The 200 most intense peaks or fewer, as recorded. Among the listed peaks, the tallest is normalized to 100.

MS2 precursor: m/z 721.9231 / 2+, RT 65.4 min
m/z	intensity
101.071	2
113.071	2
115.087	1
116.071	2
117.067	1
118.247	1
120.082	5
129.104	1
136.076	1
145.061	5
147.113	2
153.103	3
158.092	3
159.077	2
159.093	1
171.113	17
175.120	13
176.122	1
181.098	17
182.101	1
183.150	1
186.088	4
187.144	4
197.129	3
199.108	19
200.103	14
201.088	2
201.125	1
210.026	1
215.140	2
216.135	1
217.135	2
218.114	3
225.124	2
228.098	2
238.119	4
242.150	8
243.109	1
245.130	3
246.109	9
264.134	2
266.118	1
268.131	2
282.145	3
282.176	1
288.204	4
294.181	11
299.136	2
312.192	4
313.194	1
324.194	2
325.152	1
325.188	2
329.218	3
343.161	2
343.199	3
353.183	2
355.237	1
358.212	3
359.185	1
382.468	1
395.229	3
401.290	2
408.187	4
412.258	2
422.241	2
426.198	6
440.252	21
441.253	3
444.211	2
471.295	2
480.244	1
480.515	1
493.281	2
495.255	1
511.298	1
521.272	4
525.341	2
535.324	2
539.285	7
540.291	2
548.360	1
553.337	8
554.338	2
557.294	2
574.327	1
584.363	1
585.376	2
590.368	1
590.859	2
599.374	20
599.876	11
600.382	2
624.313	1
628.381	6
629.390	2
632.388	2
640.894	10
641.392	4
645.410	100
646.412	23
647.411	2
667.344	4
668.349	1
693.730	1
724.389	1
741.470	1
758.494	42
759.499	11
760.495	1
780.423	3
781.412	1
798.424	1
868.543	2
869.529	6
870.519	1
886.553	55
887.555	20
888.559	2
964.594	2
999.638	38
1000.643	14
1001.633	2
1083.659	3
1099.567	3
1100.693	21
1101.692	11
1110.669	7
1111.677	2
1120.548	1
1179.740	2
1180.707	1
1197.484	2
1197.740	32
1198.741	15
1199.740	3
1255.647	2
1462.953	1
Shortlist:
* SGTPTLQIPFLLR, 0.99
PTMs: none; Chemical formula: C67H111N17O18; Calculated monoisotopic mass: 1441.8293 Da; Cleavages seen: 11 of 12; Protein match: Meiotic recombination protein DMC1 (FUG_LOCUS477479, A0A2H3H8S8); Protein positions: 103-115; Order taken from the database: S1-G2
Annotation: [(101.071, "immonium Q"), (117.067, "a2"), (120.082, "immonium F"), (145.061, "b2"), (158.092, "y1-NH3"), (159.077, "int. GT"), (171.113, "int. TP-CO"), (175.120, "y1"), (176.122, "y1 iso1"), (181.098, "int. TP-H2O"), (182.101, "int. TP-H2O iso1"), (187.144, "int. TL-CO"), (197.129, "int. TL-H2O"), (199.108, "int. TP"), (215.140, "int. TL"), (217.135, "int. PF-CO"), (218.114, "a3"), (228.098, "b3-H2O"), (242.150, "int. LQ"), (245.130, "int. PF"), (246.109, "b3"), (288.204, "y2"), (294.181, "int. PTL-H2O"), (312.192, "int. PTL"), (313.194, "int. PTL iso1"), (325.152, "b4-H2O"), (325.188, "int. TLQ-H2O"), (343.161, "b4"), (343.199, "int. TLQ"), (355.237, "int. LQI"), (358.212, "int. IPF"), (401.290, "y3"), (426.198, "b5-H2O"), (440.252, "int. PTLQ"), (441.253, "int. PTLQ iso1"), (444.211, "b5"), (471.295, "int. IPFL"), (539.285, "b6-H2O"), (540.291, "b6-H2O iso1"), (548.360, "y4"), (553.337, "int. PTLQI"), (554.338, "int. PTLQI iso1"), (557.294, "b6"), (590.368, "y10-H2O++"), (590.859, "y10-NH3++"), (599.374, "y10++"), (599.876, "y10++ iso1"), (600.382, "y10++ iso2"), (628.381, "y5-NH3"), (629.390, "y5-NH3 iso1"), (640.894, "y11-H2O++"), (641.392, "y11-H2O++ iso1"), (645.410, "y5"), (646.412, "y5 iso1"), (647.411, "y5 iso2"), (667.344, "b7-H2O"), (668.349, "b7-H2O iso1"), (741.470, "y6-NH3"), (758.494, "y6"), (759.499, "y6 iso1"), (780.423, "b8-H2O"), (781.412, "b8-NH3"), (869.529, "y7-NH3"), (886.553, "y7"), (887.555, "y7 iso1"), (888.559, "y7 iso2"), (999.638, "y8"), (1000.643, "y8 iso1"), (1083.659, "y9-NH3"), (1100.693, "y9"), (1101.692, "y9 iso1"), (1179.740, "y10-H2O"), (1180.707, "y10-NH3"), (1197.740, "y10"), (1198.741, "y10 iso1"), (1199.740, "y10 iso2")]

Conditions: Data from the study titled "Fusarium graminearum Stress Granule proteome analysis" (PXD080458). Sampled organism(s): Fusarium graminearum. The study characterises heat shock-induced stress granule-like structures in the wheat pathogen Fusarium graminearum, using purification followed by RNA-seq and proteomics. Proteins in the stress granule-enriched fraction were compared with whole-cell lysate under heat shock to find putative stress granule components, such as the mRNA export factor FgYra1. Sample details: extract: stress granule-enriched fraction. The sample was digested using trypsin. The spectra were recorded on Q Exactive.